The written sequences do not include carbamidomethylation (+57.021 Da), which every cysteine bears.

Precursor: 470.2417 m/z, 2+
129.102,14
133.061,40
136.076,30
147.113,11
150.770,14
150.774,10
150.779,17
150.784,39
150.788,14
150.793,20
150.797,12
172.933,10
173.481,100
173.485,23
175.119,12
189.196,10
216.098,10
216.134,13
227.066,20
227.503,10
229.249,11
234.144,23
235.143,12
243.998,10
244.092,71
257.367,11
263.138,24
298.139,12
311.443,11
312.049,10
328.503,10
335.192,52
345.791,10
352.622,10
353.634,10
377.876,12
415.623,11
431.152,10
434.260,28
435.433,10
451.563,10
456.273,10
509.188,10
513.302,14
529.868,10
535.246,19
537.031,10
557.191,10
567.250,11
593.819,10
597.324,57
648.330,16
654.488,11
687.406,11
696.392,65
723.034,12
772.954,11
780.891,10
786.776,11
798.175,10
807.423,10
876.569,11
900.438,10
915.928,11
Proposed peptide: DQVYVTSK (almost certain)
Mods: none | Precursor mass error: -2.2 ppm | Bonds covered: 6 of 7 | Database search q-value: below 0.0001
Ions assigned: 244.092 = b2 | 696.392 = y6 | 597.324 = y5 | 335.192 = y3 | 136.076 = Y immonium | 434.260 = y4 | 234.144 = y2 | 227.066 = b2-NH3 | 129.102 = y1-H2O | 216.134 = y2-H2O | 147.113 = y1 | 216.098 = a2 | 807.423 = y7-NH3

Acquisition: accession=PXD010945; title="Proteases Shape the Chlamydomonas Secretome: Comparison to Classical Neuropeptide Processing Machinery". The sample was sourced from Chlamydomonas reinhardtii. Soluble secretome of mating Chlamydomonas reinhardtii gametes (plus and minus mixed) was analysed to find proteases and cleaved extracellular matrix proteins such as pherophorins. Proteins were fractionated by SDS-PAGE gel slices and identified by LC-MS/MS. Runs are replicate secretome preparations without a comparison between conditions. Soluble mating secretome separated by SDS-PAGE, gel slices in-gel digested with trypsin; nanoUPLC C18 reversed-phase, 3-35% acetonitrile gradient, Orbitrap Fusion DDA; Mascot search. The sample was digested using trypsin. Fragment spectra were generated by HCD and measured on Orbitrap Fusion.